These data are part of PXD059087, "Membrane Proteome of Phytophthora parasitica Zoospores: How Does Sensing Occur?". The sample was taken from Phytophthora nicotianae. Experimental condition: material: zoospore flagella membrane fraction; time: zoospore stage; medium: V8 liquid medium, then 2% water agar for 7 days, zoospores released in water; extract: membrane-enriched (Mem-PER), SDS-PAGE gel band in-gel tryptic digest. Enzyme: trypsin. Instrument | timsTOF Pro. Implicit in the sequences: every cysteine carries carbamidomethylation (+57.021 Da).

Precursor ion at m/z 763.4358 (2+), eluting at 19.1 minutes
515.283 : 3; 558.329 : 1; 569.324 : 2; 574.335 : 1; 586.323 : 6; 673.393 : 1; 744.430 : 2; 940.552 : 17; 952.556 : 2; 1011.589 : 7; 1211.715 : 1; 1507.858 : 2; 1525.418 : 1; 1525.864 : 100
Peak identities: 673.393 is y6, 744.430 is y7 +A, 940.552 is y9 +PV, 1011.589 is y10 +A, 1211.715 is y12 +SL, 515.283 is b5, 586.323 is b6 +A, 952.556 is b10, 558.329 is a6, 1525.864 is prec
Sequence: AKDSLAPVAVAVEQK 0.90
Modifications: none
Mass error: +3.9 ppm
Explained intensity: 95%
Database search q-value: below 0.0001
Observed mass: 1524.857 Da